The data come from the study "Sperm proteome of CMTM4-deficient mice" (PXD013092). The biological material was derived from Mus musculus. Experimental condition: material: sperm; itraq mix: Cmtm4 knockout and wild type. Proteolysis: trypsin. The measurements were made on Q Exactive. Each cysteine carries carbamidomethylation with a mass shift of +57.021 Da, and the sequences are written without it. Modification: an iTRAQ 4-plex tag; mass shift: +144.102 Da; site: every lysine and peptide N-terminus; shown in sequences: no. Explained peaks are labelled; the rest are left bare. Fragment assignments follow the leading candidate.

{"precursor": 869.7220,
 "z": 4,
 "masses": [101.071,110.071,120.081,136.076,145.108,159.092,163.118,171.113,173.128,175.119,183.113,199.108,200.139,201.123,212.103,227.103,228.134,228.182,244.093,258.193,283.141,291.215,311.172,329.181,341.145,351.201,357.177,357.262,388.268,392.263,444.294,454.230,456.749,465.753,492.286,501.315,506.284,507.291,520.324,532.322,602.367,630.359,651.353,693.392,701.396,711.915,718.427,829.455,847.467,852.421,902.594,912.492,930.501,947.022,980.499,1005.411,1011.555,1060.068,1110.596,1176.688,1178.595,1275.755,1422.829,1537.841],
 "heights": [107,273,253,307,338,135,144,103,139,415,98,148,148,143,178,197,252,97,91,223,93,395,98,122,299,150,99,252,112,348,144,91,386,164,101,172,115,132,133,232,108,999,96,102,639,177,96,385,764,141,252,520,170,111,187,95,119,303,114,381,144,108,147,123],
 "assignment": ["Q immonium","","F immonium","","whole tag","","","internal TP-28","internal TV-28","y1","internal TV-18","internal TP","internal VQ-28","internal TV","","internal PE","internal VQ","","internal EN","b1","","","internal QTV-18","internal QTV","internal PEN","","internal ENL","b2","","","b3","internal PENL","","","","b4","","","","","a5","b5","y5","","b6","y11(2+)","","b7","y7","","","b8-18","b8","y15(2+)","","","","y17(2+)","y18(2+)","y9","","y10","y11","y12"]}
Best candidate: IVSGEAQTVQVTPENLQDFVGKPVFTVER
How sure: 99%
Modifications: only the fixed ones
Monoisotopic mass: 3474.8602 Da
Mass error: -0.4 ppm
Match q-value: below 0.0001
Protein: Lon protease homolog, mitochondrial (Lonp1, Q8CGK3)